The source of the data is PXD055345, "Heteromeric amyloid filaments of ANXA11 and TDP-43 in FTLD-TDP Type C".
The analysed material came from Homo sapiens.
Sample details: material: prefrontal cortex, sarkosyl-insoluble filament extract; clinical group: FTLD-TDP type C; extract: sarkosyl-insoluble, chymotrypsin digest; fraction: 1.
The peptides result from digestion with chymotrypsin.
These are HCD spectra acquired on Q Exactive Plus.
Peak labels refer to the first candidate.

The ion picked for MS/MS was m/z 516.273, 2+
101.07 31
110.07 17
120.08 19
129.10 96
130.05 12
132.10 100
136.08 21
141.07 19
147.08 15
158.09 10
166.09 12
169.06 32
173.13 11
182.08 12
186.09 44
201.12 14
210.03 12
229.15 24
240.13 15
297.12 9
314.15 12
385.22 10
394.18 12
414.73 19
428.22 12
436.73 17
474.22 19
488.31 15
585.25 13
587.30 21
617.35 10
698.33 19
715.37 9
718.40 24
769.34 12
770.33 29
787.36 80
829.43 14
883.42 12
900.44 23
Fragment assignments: 132.10 -> y1 | 488.31 -> y4 | 617.35 -> y5 | 718.40 -> y6 | 186.09 -> b2 | 314.15 -> b3 | 787.36 -> b7 | 394.18 -> b7++ | 900.44 -> b8 | 829.43 -> y7-NH3 | 414.73 -> y7-H2O++ | 169.06 -> b2-NH3 | 297.12 -> b3-NH3 | 769.34 -> b7-H2O | 770.33 -> b7-NH3 | 883.42 -> b8-NH3 | 158.09 -> a2 | 474.22 -> TEKD internal | 101.07 -> immonium Q
Suggested sequence: ANQTEKDIL (confidence 0.98)
PTMs: none
Chemical formula: C43H74N12O17
Cleavages seen: 6 of 8
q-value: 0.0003